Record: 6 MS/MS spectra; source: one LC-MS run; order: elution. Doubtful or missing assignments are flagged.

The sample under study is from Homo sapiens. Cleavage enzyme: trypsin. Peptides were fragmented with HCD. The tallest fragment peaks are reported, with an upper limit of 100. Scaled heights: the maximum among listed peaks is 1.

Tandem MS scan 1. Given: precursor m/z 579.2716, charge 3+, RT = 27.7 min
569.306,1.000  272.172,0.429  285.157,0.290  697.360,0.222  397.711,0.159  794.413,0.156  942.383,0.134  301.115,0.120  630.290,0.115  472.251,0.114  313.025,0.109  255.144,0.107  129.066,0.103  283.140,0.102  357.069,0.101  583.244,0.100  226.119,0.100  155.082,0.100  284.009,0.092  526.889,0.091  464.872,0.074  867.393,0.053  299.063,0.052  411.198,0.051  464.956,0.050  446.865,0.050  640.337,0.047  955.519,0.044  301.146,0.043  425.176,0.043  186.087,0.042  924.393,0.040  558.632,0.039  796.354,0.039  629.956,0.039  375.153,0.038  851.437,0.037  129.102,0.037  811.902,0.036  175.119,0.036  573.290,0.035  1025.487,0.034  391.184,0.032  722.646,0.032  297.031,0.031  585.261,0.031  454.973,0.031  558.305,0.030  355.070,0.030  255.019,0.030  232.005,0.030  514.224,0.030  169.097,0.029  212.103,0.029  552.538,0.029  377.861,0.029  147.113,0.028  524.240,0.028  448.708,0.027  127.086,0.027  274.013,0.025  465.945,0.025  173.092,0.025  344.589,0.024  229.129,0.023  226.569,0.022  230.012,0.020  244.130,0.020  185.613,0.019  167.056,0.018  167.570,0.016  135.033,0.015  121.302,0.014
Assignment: GAGDPGGAGASSGPGAPAEPR
P(correct): 99%
Modified residues: none
Intensity explained: 65%
Protein match: Multiple epidermal growth factor-like domains protein 8 (MEGF8, Q7Z7M0)
Protein positions: 2545-2565
Measured neutral mass: 1734.793 Da
Peak identities: internal-PG-CO = 127.086 | b2 = 129.066 | internal-PG = 155.082 | internal-AP = 169.097 | y1 = 175.119 | b3 = 186.087 | internal-PGG = 212.103 | internal-PGA = 226.119 | y2-NH3 = 255.144 | y2 = 272.172 | internal-PGGA = 283.140 | y5 2+ = 285.157 | b4 = 301.115 | y8 2+ = 397.711 | internal-PGGAGA = 411.198 | y4 = 472.251 | y5 = 569.306 | b8 = 583.244 | y6 = 640.337 | y7 = 697.360 | y8 = 794.413 | y9 = 851.437 | b13 = 942.383 | y11 = 1025.487

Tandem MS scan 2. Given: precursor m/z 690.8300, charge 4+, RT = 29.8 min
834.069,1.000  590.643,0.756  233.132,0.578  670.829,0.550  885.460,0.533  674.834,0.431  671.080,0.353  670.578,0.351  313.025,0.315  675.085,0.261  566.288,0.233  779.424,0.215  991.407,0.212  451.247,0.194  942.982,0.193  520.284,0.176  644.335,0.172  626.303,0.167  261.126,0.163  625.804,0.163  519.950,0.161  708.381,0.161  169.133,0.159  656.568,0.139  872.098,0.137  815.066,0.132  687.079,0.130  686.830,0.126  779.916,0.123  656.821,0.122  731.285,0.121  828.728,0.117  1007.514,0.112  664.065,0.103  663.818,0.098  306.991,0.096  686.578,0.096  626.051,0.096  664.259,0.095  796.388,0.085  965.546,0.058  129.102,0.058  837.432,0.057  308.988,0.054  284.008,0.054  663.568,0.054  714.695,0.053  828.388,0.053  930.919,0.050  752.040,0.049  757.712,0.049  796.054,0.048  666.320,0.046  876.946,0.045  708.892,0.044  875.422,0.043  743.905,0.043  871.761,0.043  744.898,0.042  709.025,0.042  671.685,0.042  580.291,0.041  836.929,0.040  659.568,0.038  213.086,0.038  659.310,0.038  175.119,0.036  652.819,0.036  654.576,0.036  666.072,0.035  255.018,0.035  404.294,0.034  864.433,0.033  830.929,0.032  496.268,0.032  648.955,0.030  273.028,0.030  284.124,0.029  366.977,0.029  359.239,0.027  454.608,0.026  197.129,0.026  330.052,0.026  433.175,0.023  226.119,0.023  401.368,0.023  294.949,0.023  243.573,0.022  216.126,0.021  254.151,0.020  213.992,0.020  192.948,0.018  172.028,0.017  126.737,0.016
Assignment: M[+15.9949]LGGDEEKDPDAAKKEEERQEALR
P(correct): 99%
Modified residues: oxidation on M1
Intensity explained: 60%
Protein match: Complexin-1 (CPLX1, O14810)
Protein positions: 19-42
Measured neutral mass: 2759.291 Da
Peak identities: y1 = 175.119 | b2-CH4SO = 197.129 | internal-DP = 213.086 | a2 = 233.132 | b3-CH4SO = 254.151 | b2 = 261.126 | internal-PDA = 284.124 | y3 = 359.239 | y7 2+ = 451.247 | y12 3+ = 496.268 | y13 3+ = 519.950 | y13 3+ isotope = 520.284 | y9 2+ = 580.291 | y15 3+ = 590.643 | y22 4+ = 625.804 | y22 4+ isotope = 626.051 | y22 4+ 2nd isotope = 626.303 | y10 2+ = 644.335 | y17 3+ = 671.685 | p-CH4SO 4+ = 674.834 | p-CH4SO 4+ isotope = 675.085 | p-NH3 4+ = 686.578 | p-NH3 4+ isotope = 686.830 | p-NH3 4+ 2nd isotope = 687.079 | y11 2+ = 708.381 | y18 3+ = 714.695 | y12 2+ = 743.905 | y19 3+ = 757.712 | y13 2+ = 779.424 | y20 3+ = 796.054 | y20 3+ isotope = 796.388 | y21 3+ = 815.066 | y22 3+ = 834.069 | y14 2+ = 836.929 | y14 2+ isotope = 837.432 | y23 3+ = 871.761 | y15-NH3 2+ = 876.946 | y15 2+ = 885.460 | y16 2+ = 942.982 | b9 = 991.407

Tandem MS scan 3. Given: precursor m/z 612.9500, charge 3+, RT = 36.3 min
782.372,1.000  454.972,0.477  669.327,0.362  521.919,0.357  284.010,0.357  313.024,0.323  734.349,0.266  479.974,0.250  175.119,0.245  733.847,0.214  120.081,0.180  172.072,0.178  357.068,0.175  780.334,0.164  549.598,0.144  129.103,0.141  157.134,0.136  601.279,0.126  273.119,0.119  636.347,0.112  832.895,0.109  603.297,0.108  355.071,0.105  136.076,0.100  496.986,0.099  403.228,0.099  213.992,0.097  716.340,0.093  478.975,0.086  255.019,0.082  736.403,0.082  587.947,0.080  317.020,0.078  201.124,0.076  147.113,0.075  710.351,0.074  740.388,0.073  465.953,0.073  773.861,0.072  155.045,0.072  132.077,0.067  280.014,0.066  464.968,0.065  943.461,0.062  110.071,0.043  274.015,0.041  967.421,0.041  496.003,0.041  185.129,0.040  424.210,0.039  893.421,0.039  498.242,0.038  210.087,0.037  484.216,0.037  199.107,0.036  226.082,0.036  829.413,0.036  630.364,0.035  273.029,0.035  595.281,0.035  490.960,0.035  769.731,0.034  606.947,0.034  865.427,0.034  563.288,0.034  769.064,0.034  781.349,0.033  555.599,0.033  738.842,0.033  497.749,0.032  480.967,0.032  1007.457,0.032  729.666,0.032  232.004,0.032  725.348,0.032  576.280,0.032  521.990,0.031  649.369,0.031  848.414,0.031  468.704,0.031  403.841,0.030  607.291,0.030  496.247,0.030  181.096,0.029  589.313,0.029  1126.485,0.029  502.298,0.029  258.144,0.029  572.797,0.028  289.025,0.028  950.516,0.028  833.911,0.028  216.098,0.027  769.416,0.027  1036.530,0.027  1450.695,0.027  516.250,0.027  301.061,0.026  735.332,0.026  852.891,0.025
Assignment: GNTPESNRDESFVIDR via the M+1 peak
P(correct): 80%
Not ruled out: GN[+0.9840]TPESNRDESFVIDR, 10%
The extra dalton could be deamidation or an isotope peak.
Protein match: Protocadherin Fat 1 (FAT1, Q14517)
Protein positions: 2740-2755
Measured neutral mass: 1835.828 Da (M+1 peak)
Peak identities under the best match: imm(F) = 120.081 | b2-NH3 = 155.045 | b2 = 172.072 | y1 = 175.119 | b3 = 273.119 | y3 = 403.228 | y4 = 502.298 | y13 3+ = 521.919 | y14 3+ = 555.599 | p-NH3 3+ = 606.947 | y5 = 649.369 | y11 2+ = 669.327 | y12 2+ = 733.847 | y12 2+ isotope = 734.349 | y6 = 736.403 | b14 2+ = 773.861 | y13 2+ = 782.372 | y14 2+ = 832.895 | y7-NH3 = 848.414

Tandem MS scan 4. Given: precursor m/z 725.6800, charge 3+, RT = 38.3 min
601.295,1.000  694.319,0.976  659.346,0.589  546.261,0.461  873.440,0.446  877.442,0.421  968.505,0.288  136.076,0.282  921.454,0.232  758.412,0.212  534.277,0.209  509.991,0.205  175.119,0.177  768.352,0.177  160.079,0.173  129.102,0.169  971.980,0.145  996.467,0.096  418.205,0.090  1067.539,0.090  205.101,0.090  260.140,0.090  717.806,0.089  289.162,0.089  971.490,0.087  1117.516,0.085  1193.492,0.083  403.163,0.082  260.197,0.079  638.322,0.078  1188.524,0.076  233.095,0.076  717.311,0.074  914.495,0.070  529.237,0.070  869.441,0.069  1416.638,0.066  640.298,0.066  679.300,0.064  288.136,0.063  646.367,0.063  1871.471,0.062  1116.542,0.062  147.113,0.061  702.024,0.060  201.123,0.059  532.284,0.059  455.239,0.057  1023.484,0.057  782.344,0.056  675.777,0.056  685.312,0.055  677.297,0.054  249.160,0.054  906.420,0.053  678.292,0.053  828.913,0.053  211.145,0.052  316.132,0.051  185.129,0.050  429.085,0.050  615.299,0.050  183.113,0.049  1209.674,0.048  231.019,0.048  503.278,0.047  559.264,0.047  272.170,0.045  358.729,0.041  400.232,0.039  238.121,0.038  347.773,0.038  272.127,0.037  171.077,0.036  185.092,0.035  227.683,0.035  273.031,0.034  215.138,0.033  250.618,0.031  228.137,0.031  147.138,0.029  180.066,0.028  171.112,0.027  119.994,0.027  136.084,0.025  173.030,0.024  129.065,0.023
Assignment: MTTSPPKDSDQLDVIQENR via the M+1 peak
P(correct): 90%
Modified residues: none
Intensity explained: 35%
Protein match: E3 ubiquitin-protein ligase UBR4 (UBR4, Q5T4S7)
Protein positions: 1471-1489
Measured neutral mass: 2174.018 Da (M+1 peak)
Peak identities: y1 = 175.119 | a2 = 205.101 | b2 = 233.095 | y2 = 289.162 | b3-H2O = 316.132 | b4-H2O = 403.163 | y3 = 418.205 | y4-NH3 = 529.237 | y4 = 546.261 | y10 2+ = 615.299 | internal-PPKDSD = 640.298 | y5 = 659.346 | y6 = 758.412 | y14 2+ = 828.913 | y7 = 873.440 | y15 2+ = 877.442 | y8-H2O = 968.505 | y17 2+ = 971.490 | b11 = 1188.524 | b13 = 1416.638

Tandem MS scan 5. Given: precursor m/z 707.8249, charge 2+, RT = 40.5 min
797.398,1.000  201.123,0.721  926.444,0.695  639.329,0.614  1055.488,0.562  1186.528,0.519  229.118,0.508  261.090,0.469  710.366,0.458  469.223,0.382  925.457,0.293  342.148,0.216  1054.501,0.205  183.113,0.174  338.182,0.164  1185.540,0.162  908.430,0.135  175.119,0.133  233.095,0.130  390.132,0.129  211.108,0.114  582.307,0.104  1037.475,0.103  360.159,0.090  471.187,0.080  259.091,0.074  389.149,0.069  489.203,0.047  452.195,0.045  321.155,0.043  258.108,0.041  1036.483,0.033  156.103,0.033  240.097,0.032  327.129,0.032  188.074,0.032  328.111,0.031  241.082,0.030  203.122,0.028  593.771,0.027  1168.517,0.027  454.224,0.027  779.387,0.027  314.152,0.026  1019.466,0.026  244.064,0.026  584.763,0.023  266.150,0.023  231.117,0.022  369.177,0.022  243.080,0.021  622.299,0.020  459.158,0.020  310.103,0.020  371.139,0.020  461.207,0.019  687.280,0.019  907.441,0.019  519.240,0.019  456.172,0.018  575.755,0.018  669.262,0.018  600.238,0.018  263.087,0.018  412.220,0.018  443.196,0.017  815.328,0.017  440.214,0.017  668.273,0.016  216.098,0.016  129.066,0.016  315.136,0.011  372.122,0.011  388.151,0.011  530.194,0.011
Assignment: EVMEQSAGIMYR via the M+1 peak
P(correct): 60%
Not ruled out: EVMEQ[+0.9840]SAGIMYR, 30%
The extra dalton could be deamidation or an isotope peak.
Protein match: Ly6/PLAUR domain-containing protein 1 (LYPD1, Q8N2G4)
Protein positions: 57-68
Measured neutral mass: 1413.635 Da (M+1 peak)
Peak identities under the best match: internal-AG = 129.066 | y1 = 175.119 | a2 = 201.123 | internal-VM-CO = 203.122 | b2-H2O = 211.108 | internal-QS = 216.098 | b2 = 229.118 | internal-VM = 231.117 | internal-ME-CO = 233.095 | internal-EQ-H2O = 240.097 | internal-ME-H2O = 243.080 | internal-EQ = 258.108 | internal-ME = 261.090 | y2-NH3 = 321.155 | y2 = 338.182 | b3-H2O = 342.148 | b3 = 360.159 | internal-MEQ-H2O = 371.139 | internal-MEQ = 389.149 | y3-NH3 = 452.195 | y8-H2O 2+ = 454.224 | a4 = 461.207 | y3 = 469.223 | b4-H2O = 471.187 | b4 = 489.203 | y9-NH3 2+ = 519.240 | y4 = 582.307 | y10-NH3 2+ = 584.763 | b5-NH3 = 600.238 | y5-NH3 = 622.299 | y5 = 639.329 | y6 = 710.366 | y7-H2O = 779.387 | y7 = 797.398 | b8-NH3 = 815.328 | y8-H2O = 907.441 | y8-NH3 = 908.430 | y8 = 925.457 | y9-H2O = 1036.483 | y9-NH3 = 1037.475 | y9 = 1054.501 | y10-NH3 = 1168.517 | y10 = 1185.540

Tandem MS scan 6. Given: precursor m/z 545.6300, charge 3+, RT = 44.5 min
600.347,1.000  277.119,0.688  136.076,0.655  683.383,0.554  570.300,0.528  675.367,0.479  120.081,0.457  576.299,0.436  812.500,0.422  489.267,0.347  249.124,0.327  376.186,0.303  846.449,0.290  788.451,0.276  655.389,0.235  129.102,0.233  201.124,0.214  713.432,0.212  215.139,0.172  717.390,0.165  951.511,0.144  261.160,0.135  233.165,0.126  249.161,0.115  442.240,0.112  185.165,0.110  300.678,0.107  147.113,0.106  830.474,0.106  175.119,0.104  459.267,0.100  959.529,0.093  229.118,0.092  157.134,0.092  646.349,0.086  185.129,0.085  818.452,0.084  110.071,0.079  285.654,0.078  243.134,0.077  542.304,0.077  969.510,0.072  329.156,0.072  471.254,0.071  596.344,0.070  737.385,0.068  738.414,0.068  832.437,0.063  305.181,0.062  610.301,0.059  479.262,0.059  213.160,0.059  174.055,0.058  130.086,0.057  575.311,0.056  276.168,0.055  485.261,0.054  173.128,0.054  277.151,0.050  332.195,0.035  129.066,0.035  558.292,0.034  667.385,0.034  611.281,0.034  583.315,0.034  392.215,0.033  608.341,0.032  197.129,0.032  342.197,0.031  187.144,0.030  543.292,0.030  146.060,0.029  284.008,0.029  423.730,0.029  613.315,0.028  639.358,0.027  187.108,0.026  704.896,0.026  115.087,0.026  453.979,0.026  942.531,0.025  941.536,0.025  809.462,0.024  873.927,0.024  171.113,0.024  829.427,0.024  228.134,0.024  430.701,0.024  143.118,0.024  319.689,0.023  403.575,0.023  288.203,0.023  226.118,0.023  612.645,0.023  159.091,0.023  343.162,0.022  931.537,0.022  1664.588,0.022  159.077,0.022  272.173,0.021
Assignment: RGDLQIYLVSPSGTK via the M+1 peak
P(correct): 90%
Modified residues: none
Intensity explained: 42%
Protein match: Proprotein convertase subtilisin/kexin type 6 (PCSK6, P29122)
Protein positions: 553-567
Measured neutral mass: 1633.868 Da (M+1 peak)
Peak identities: y1-H2O = 129.102 | y1-NH3 = 130.086 | imm(Y) = 136.076 | y1 = 147.113 | b5 2+ = 285.654 | y3 = 305.181 | b3 = 329.156 | b6 2+ = 342.197 | internal-PSGT = 343.162 | y4 = 392.215 | b7 2+ = 423.730 | b4 = 442.240 | y5-H2O = 471.254 | y5 = 489.267 | a5 = 542.304 | y6-H2O = 558.292 | b5 = 570.300 | y6 = 576.299 | a6 = 655.389 | y7 = 675.367 | b6 = 683.383 | y8 = 788.451 | a7 = 818.452 | b7-NH3 = 829.427 | b7 = 846.449 | a8 = 931.537 | y9 = 951.511 | b8 = 959.529